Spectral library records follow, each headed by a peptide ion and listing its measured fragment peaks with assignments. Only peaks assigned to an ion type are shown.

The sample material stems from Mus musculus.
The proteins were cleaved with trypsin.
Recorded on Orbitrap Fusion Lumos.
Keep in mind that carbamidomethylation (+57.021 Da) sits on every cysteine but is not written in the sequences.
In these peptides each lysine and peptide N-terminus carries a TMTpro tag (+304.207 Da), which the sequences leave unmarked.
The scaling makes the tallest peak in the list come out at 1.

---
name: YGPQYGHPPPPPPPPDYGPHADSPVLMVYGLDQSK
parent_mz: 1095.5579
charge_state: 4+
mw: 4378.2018
mz: [110.071, 136.075, 167.117, 195.112, 235.118, 305.214, 407.192, 440.282, 451.319, 468.277, 504.245, 525.299, 538.351, 649.383, 666.410, 722.415, 750.410, 781.436, 885.476, 894.519, 913.472, 951.541, 970.493, 1079.557, 1107.553, 1114.604, 1204.606, 1213.672, 1301.660, 1344.714, 1457.795, 1653.917, 1734.844, 2787.392]
intensity: [0.279, 0.114, 0.125, 0.193, 0.075, 0.111, 0.093, 0.084, 0.239, 0.262, 0.091, 0.261, 0.213, 0.088, 0.185, 0.122, 0.414, 0.200, 0.139, 0.080, 0.293, 0.315, 0.851, 0.720, 1.000, 0.324, 0.298, 0.147, 0.057, 0.078, 0.076, 0.076, 0.081, 0.137]
assignment: ["Imm-H", "Imm-Y", "internal PP-CO", "internal PP", "internal HP", "whole tag", "internal PPPD", "a1+", "y1+", "b1+", "internal PPPPD", "b2+", "y2+", "y3-NH3+", "y3+", "a4+", "b4+", "y4+", "a5+", "y5+", "b5+", "y6+", "b6+", "a7+", "b7+", "y7+", "b8+", "y8+", "b9+", "y9+", "y10+", "y12+", "b30-NH3++", "y23+"]
Estimated confidence: 99%

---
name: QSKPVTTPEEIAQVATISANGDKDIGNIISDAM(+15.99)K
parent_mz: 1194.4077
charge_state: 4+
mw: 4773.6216
mz: [200.102, 227.102, 305.214, 356.145, 433.272, 451.319, 469.229, 520.304, 534.356, 598.355, 605.393, 669.391, 720.382, 720.420, 807.452, 871.450, 920.535, 924.610, 952.605, 984.533, 1136.142, 1148.726, 1204.680, 1249.774, 1268.682, 1322.828, 1332.811, 1350.821, 1576.916, 1677.963, 1687.943, 1705.959, 1791.049, 1819.042, 1990.139, 2018.137, 2037.143, 2117.207]
intensity: [0.056, 0.064, 0.205, 0.187, 0.123, 0.277, 0.066, 0.069, 0.099, 0.053, 0.209, 0.130, 0.047, 0.052, 0.188, 0.149, 0.085, 0.086, 0.537, 0.059, 0.052, 0.342, 0.103, 0.288, 0.058, 0.095, 0.259, 0.738, 0.262, 0.160, 0.061, 1.000, 0.061, 0.562, 0.070, 0.538, 0.168, 0.110]
assignment: ["internal AQ", "internal PE", "whole tag", "internal PEE", "b1+", "y1+", "internal PEEI", "b2+", "y2-CH4SO+", "y2+", "y3-CH4SO+", "y3+", "internal GDKD", "y4-CH4SO+", "y5-CH4SO+", "y5+", "y6-CH4SO+", "a3+", "b3+", "y6+", "b16-H2O++", "b5+", "y9-CH4SO+", "b6+", "y9+", "a7+", "b7-H2O+", "b7+", "b9+", "a10+", "b10-H2O+", "b10+", "a11+", "b11+", "a13+", "b13+", "y14-CH4SO+", "b14+"]
Estimated confidence: 99%